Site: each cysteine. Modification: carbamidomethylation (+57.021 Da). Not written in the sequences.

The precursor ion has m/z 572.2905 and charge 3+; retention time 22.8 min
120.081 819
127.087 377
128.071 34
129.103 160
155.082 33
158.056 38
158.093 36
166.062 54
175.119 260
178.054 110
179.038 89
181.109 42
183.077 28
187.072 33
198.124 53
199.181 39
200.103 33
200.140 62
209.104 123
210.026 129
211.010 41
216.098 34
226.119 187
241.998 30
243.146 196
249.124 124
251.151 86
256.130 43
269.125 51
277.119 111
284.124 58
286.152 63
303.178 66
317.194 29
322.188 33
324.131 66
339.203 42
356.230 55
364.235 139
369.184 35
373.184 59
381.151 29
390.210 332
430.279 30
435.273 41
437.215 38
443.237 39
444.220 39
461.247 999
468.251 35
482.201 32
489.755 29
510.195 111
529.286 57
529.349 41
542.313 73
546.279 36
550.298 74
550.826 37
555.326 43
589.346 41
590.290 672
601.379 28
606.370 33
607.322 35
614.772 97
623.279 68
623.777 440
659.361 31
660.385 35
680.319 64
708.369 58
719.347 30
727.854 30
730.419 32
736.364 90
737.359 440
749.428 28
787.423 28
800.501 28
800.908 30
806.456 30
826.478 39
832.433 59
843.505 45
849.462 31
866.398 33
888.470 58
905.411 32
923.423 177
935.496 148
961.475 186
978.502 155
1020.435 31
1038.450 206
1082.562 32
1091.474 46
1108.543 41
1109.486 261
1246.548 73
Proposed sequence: AK[Carbamyl]IIHADGEFEASQR
Conf.: likely
Runners-up: [Carbamyl]-AKIIHADGEFEASQR - long shot
Protein match: Protein QmcA (NITINOP_1306, A0A0S4KSJ5)
Residues: 189-203
Neutral mass: 1713.850 Da
Explained peaks for the leading candidate:
120.08	imm F
158.09	y1-NH3
175.12	y1
181.11	int HA-CO
187.07	int AD
209.10	int HA
216.10	int SQ
226.12	b2-NH3
243.15	b2
249.12	int EF-CO
251.15	int IH
277.12	int EF
286.15	y2-NH3
303.18	y2
322.19	int IHA
324.13	int HAD
356.23	b3
364.24	int IIH
369.18	y6(2+)
373.18	y3-NH3
381.15	int HADG
390.21	y3
435.27	int IIHA
437.22	int IHAD
443.24	y4-H2O
444.22	y4-NH3
461.25	y4
489.76	b9(2+)
589.35	b5-NH3
590.29	y5
606.37	b5
614.77	y11-H2O(2+)
623.78	y11(2+)
660.39	b6-NH3
680.32	y12(2+)
719.35	y6-H2O
727.85	y13-H2O(2+)
737.36	y6
832.43	b8-NH3
849.46	b8
866.40	y7
905.41	y8-H2O
923.42	y8
961.48	b9-NH3
978.50	b9
1020.44	y9-H2O
1038.45	y9
1091.47	y10-H2O
1108.54	b10-NH3
1109.49	y10
1246.55	y11

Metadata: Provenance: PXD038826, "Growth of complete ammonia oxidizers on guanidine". Taxonomy: Candidatus Nitrospira inopinata. The digesting enzyme was trypsin. Mass spectrometer Q Exactive HF, fragmentation HCD.